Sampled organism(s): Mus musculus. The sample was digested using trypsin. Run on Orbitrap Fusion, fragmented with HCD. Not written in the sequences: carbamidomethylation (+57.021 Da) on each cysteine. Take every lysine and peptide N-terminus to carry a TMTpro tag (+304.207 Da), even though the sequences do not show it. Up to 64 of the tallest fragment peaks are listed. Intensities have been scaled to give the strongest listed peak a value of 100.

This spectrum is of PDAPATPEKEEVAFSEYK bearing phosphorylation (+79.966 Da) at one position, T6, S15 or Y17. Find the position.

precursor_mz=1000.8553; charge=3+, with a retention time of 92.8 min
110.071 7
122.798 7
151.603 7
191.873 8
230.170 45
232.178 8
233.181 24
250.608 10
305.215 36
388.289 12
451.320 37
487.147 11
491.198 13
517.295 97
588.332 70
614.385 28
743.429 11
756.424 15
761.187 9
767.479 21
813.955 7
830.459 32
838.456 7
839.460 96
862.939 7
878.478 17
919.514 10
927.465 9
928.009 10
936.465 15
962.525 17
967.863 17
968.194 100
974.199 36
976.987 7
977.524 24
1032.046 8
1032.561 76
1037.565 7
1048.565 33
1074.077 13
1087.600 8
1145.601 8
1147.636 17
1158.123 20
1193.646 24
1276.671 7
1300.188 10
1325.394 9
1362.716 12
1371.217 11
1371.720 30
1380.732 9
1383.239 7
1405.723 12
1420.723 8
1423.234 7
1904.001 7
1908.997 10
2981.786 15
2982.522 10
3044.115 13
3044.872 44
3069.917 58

T6, not S15, is consistent with y4+ at 830.459, y12++ at 1032.561 and y6+ at 1048.565. The evidence from y4+ at 830.459, y12++ at 1032.561 and y6+ at 1048.565 fits T6 and not Y17. With the modification at T6, the peptide reads PDAPAT(ph)PEKEEVAFSEYK.

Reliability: 99%
Identified fragments: whole tag 305.22, y1+ 451.32, b2+ 517.30, b3+ 588.33, y2+ 614.39, y3+ 743.43, b5+ 756.42, b10-H3PO4++ 813.96, y4+ 830.46, b6-H3PO4+ 839.46, b10++ 862.94, b11-H3PO4++ 878.48, y10++ 919.51, b11++ 927.47, b12-H3PO4++ 928.01, precursor-H3PO4+++ 968.19, y5+ 977.52, y12++ 1032.56, y6+ 1048.57, y13-H3PO4++ 1074.08, y7+ 1147.64, y15-H3PO4++ 1158.12, y16-H3PO4++ 1193.65, y8+ 1276.67, y9+ 1405.72